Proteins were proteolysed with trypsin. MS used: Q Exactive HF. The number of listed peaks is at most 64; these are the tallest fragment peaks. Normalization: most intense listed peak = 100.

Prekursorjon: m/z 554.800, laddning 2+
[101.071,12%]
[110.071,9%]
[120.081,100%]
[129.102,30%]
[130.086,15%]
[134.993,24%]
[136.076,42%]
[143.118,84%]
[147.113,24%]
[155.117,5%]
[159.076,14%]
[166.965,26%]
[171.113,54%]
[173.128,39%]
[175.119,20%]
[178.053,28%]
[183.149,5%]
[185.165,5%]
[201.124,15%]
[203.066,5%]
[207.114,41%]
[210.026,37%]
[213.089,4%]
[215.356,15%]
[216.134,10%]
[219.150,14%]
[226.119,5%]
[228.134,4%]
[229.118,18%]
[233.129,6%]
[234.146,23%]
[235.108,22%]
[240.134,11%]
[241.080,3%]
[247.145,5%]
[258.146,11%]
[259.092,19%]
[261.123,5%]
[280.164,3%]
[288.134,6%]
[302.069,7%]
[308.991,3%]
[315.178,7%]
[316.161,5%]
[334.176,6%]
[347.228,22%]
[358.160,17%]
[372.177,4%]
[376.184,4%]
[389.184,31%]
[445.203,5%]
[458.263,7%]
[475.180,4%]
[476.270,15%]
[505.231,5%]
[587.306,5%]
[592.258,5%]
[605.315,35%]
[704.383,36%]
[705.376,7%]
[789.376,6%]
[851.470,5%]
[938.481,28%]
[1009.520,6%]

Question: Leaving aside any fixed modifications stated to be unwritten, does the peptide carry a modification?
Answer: Nope.

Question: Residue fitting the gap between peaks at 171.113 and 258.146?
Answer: Subtraction gives 87.033, which matches the residue mass of serine (S) (87.032).

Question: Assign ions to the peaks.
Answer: 147.113 -> y1; 234.146 -> y2; 347.228 -> y3; 476.270 -> y4; 605.315 -> y5; 704.383 -> y6; 938.481 -> y8; 1009.520 -> y9; 171.113 -> b2; 258.146 -> b3; 129.102 -> y1-18; 130.086 -> y1-17; 216.134 -> y2-18; 458.263 -> y4-18; 587.306 -> y5-18; 240.134 -> b3-18; 143.118 -> a2; 159.076 -> int. AS; 173.128 -> int. LS-28; 201.124 -> int. LS; 207.114 -> int. SF-28; 219.150 -> int. FV-28; 229.118 -> int. VE; 235.108 -> int. SF; 241.080 -> int. EE-18; 247.145 -> int. FV; 259.092 -> int. EE; 334.176 -> int. SFV; 358.160 -> int. VEE; 372.177 -> int. EEL; 376.184 -> int. FVE; 505.231 -> int. FVEE; 120.081 -> F immonium

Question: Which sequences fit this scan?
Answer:
1) VASFVEELSK (0.99)

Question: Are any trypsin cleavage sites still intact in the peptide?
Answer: Missed sites: 0.

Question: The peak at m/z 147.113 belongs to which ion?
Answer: The signal at m/z 147.113 corresponds to y1, namely the last residue (K), charge 1+.

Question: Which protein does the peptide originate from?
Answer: Putative salivary secreted cytotoxin (A0A4D5S5H0), residues 35 to 44.

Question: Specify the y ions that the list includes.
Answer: y1, y2, y3, y4, y5, y6, y8 and y9.